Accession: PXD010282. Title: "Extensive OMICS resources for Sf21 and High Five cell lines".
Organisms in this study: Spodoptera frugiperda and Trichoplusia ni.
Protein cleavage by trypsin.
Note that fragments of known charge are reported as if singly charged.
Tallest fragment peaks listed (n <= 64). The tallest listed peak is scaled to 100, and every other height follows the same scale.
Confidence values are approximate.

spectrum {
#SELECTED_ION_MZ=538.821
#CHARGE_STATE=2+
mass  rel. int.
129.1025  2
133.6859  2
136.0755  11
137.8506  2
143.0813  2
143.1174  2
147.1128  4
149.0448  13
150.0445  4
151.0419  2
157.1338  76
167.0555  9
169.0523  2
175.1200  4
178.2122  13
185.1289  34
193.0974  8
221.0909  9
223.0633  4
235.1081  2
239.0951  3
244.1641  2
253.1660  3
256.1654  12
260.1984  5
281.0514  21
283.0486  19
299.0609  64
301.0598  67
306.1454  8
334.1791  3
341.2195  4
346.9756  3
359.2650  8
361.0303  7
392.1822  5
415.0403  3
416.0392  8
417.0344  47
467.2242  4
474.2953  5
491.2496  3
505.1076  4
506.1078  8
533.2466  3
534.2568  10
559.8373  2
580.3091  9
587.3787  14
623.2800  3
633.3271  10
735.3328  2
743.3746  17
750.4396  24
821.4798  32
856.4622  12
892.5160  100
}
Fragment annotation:
y1+ 147.1128
y2+ 260.1984
y3+ 359.2650
y4+ 474.2953
y5+ 587.3787
y6+ 750.4396
y7+ 821.4798
y8+ 892.5160
b2+ 185.1289
b3+ 256.1654
y1-H2O+ 129.1025
a2+ 157.1338
internal AA 143.0813
internal AY 235.1081
internal AAY 306.1454
internal YLD 392.1822
internal YLDV 491.2496
Y immonium 136.0755
Proposed sequence: AIAAYLDVLK (0.99)
Matched intensity: 46%
Bond coverage: 8 of 9
From protein: Aspartyl/asparaginyl beta-hydroxylase isoform X1 (LOC113496816, A0A7E5VUF0)
Precursor neutral mass: 1075.627 Da